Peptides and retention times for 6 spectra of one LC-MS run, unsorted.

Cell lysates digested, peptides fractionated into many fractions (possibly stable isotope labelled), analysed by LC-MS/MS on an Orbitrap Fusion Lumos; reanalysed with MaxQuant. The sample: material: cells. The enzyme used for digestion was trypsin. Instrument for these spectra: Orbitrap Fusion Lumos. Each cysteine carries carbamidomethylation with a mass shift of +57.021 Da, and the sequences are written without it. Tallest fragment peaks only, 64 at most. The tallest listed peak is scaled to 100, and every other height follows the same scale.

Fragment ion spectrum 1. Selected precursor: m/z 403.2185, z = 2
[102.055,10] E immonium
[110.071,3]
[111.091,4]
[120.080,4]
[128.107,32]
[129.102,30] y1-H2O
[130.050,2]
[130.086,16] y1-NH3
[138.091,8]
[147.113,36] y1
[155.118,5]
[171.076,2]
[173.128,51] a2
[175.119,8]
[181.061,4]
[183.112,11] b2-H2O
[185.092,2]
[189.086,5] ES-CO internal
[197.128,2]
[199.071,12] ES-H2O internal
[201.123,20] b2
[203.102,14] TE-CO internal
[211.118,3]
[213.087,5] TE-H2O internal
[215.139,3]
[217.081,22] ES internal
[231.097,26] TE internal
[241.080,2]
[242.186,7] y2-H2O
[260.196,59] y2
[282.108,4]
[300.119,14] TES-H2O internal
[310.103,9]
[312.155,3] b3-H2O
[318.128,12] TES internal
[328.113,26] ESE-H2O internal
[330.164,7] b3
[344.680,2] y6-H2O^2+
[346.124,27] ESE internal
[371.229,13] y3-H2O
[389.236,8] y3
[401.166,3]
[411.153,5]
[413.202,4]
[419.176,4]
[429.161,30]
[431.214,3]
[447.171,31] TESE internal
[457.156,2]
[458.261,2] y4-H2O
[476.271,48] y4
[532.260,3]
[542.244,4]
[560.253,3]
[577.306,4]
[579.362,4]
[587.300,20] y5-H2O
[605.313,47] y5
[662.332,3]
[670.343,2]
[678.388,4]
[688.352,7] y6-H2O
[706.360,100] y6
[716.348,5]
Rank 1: VTESEIK (confidence 99%)
Elution time: 3.3 minutes

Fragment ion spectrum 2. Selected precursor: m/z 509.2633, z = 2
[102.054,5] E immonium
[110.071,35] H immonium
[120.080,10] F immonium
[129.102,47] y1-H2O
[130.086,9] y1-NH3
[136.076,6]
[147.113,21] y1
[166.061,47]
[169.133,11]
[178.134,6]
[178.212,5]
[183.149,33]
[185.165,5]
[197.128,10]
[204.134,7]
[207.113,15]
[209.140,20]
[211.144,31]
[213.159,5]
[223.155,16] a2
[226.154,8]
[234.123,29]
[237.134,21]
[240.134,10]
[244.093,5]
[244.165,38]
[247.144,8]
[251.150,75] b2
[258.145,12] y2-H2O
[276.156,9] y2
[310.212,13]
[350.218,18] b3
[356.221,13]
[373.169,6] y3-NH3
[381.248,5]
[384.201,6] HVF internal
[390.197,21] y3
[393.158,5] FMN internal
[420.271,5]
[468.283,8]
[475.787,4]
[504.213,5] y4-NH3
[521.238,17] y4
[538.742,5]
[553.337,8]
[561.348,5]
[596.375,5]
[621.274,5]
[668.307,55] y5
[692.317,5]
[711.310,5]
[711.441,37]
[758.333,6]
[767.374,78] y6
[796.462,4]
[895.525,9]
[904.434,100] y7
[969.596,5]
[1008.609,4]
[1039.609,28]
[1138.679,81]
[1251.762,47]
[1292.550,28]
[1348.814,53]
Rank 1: IHVFMNEK (confidence 99%)
Elution time: 5.7 minutes

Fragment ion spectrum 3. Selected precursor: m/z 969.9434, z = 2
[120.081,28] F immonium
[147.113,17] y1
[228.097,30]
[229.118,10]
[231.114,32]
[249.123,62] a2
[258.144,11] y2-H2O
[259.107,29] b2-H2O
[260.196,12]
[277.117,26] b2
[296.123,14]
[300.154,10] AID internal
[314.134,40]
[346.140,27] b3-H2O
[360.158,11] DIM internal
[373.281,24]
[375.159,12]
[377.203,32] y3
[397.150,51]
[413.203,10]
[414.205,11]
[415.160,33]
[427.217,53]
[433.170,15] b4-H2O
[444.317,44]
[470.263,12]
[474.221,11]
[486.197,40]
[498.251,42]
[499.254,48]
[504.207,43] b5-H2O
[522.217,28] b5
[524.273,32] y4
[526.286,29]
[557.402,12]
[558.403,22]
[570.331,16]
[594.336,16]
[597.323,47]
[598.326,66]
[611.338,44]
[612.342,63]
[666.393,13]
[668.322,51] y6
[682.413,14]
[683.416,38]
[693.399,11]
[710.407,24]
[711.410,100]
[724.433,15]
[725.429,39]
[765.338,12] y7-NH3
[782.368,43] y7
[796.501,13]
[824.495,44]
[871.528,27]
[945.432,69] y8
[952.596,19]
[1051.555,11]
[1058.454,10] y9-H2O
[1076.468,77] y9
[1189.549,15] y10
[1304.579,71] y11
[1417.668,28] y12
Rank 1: EFSSAIDIMYNGSFTEK (confidence 99%)
Elution time: 14.1 minutes

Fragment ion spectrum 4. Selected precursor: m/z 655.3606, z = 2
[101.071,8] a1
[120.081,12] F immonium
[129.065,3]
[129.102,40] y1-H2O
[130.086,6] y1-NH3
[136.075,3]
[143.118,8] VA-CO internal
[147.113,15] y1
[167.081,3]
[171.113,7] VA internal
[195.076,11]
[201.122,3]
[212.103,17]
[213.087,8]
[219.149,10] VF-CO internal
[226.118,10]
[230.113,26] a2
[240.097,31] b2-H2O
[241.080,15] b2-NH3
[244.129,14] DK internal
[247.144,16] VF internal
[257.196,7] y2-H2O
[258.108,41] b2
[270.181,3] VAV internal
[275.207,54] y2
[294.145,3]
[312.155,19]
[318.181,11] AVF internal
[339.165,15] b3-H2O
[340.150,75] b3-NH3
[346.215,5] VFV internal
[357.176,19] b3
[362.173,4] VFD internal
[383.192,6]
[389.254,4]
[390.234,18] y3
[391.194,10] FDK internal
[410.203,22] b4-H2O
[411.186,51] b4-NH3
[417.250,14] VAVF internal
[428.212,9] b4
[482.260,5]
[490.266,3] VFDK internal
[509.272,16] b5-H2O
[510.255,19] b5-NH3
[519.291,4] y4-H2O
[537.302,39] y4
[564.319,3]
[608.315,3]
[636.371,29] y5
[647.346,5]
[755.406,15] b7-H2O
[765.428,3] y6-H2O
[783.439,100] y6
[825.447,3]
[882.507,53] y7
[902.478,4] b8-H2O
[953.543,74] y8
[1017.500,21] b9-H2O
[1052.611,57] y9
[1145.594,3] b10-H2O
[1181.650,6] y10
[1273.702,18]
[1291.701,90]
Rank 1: QEVAVFVFDKK (confidence 99%)
Elution time: 9.5 minutes

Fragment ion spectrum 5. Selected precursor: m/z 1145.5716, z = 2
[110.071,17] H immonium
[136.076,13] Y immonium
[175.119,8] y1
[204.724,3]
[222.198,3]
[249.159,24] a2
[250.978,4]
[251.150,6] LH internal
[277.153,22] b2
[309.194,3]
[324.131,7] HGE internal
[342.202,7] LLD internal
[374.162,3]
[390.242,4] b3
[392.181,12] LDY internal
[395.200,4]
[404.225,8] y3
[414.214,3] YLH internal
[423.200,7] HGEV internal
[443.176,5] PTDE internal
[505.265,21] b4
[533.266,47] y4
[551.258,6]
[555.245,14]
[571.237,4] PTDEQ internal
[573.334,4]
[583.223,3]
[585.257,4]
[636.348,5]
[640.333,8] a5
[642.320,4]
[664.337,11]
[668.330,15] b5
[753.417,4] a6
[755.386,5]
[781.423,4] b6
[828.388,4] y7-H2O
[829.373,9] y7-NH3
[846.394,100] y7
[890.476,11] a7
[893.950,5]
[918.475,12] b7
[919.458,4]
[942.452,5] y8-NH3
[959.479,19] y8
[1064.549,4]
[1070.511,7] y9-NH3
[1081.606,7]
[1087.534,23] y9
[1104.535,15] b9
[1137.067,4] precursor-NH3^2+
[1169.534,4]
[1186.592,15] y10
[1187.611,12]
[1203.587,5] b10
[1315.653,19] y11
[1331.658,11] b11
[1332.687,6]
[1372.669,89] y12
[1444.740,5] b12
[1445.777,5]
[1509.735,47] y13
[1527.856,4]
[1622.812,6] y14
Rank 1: YLLDYLHGEVQIPTDEQTR (confidence 99%)
Elution time: 13.3 minutes

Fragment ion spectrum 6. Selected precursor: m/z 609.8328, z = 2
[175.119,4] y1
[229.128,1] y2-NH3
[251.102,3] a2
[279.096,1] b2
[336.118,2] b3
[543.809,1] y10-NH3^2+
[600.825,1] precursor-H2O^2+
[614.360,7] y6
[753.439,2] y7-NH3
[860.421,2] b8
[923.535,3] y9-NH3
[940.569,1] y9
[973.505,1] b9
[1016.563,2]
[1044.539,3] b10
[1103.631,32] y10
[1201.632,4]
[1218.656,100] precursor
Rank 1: DYGLRPSALAR (confidence 99%)
Elution time: 7.7 minutes